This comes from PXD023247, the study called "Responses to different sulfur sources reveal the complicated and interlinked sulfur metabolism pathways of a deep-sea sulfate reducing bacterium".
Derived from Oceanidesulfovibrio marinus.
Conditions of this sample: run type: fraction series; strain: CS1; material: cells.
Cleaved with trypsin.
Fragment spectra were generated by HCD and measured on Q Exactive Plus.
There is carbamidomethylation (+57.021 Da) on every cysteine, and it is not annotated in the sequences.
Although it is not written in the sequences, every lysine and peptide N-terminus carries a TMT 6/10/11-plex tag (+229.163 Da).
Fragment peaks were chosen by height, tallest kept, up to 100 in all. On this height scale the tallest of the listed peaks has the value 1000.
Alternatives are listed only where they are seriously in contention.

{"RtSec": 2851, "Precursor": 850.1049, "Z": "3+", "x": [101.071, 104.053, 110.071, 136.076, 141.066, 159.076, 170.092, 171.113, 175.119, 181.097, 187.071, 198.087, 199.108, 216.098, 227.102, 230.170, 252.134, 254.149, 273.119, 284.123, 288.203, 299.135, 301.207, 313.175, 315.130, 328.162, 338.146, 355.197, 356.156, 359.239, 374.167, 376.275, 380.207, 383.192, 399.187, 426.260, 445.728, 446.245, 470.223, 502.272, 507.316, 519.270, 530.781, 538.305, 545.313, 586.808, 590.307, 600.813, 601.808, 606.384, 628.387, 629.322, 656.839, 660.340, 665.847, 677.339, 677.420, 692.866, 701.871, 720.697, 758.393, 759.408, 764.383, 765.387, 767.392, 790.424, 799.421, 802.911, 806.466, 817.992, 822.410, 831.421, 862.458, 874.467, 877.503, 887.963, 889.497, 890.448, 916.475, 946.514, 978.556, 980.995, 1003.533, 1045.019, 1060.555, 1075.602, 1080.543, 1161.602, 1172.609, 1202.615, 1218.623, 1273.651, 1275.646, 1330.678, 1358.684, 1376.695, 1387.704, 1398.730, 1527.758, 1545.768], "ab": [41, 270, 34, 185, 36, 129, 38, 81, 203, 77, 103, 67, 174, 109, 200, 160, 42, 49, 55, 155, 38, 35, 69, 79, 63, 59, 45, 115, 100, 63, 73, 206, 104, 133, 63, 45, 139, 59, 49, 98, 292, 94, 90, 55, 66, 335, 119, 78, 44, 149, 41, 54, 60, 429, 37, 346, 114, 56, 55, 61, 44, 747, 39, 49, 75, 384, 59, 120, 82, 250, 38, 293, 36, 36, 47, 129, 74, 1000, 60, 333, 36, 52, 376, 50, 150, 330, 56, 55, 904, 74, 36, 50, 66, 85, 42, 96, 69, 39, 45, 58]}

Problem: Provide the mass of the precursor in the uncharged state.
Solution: Neutral mass: 2547.293 Da; formula: (m/z − 1.00728) × 3.

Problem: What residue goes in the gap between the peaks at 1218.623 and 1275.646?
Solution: The two peaks differ by 57.023; this matches glycine (G), residue mass 57.021.

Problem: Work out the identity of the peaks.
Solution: {"890.448": "b_6+", "1172.609": "y_11+", "759.408": "b_5+", "660.340": "b_4+", "790.424": "y_7+", "1003.533": "b_7+", "677.339": "y_6+", "586.808": "y_11++", "946.514": "y_9+", "104.053": "imm. M", "175.119": "y_1+", "227.102": "internal PE", "199.108": "internal TP", "230.170": "whole tag", "284.123": "internal PEG", "1060.555": "b_8+", "383.192": "internal PEGV", "159.076": "internal GT", "590.307": "y_5+", "216.098": "internal GTG", "187.071": "internal EG", "1376.695": "b_12+", "519.270": "y_4+", "1330.678": "y_13+", "171.113": "internal IG", "181.097": "internal TP-H2O", "889.497": "y_8+", "1387.704": "y_14+", "198.087": "internal GTG-H2O", "545.313": "b_3+", "1275.646": "b_11+", "359.239": "y_3+", "656.839": "y_13-H2O++", "446.245": "b_2+", "1545.768": "y_16+", "273.119": "internal GTGG", "1161.602": "b_9+", "1273.651": "y_12+", "1527.758": "y_16-H2O+", "1358.684": "b_12-H2O+", "764.383": "y_16-H2O++", "288.203": "y_2+", "665.847": "y_13++", "1218.623": "b_10+", "862.458": "a_6+", "141.066": "internal GT-H2O"}

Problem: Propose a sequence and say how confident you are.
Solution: SEVDVMIGTGGTPEGVLSACAIR
Confidence: 99%
Runners-up: none in contention
Probably mixed in: VFVGM[Oxidation]LHGGTGTMAGLGEQAYPTAEAVMK (4+), giving y_1+ 376.275, y_2+ 507.316, y_3+ 606.384, y_4+ 677.420, y_5+ 806.466, y_6+ 877.503, y_8+ 1075.602